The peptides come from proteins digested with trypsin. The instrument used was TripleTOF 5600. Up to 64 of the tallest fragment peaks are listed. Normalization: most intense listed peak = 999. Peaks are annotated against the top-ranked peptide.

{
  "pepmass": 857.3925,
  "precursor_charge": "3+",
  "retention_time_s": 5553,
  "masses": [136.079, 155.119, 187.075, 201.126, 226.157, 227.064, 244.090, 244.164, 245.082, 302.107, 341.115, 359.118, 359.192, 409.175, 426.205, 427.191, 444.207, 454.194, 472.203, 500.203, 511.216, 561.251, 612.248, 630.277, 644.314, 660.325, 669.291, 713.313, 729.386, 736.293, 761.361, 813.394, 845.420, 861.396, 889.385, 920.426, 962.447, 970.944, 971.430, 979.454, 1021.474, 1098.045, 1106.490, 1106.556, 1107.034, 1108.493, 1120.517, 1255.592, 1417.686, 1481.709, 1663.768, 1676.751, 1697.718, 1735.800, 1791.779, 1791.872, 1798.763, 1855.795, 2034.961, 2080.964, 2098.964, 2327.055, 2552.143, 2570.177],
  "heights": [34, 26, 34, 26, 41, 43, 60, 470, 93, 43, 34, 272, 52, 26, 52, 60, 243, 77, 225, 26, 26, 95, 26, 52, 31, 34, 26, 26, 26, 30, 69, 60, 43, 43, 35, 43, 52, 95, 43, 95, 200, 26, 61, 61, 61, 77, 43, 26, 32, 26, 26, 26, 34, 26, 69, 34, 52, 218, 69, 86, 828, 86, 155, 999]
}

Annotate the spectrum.
y2 +PK 244.16 | y3 +D 359.19 | y5 +SD 561.25 | y6 +V 660.33 | y7 +T 761.36 | y9 +AM(+15.99) 979.45 | y10 +E 1108.49 | y16 2+ 920.43 | y17 2+ +T 970.94 | y18 2+ +T 1021.47 | y19 +G 2098.96 | y21 +DI 2327.06 | b3 +GGE 244.09 | b4 +D 359.12 | b5 +I 472.20 | b7 +GT 630.28 | b21 2+ 1106.49 | y17-NH3 2+ 962.45 | y19-CH4SO 2034.96 | y19-H2O 2080.96 | b4-H2O 341.12 | b5-H2O 454.19 | b6-H2O 511.22 | b8-H2O 713.31 | b17-H2O 1791.78 | a5 444.21

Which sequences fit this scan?
GGEDIGTTDVVRDFEAM(+15.99)TVSDDPK [high, 99%]

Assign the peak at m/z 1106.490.
The ion observed at m/z 1106.490 is b21 2+. It represents the first 21 residues (GGEDIGTTDVVRDFEAMTVSD), charge 2+.

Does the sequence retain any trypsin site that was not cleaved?
missed=1; after R12.

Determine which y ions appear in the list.
y2, y3, y5, y6, y7, y9, y10, y16, y17, y18, y19 and y21.

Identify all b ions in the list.
b3, b4, b5, b7 and b21.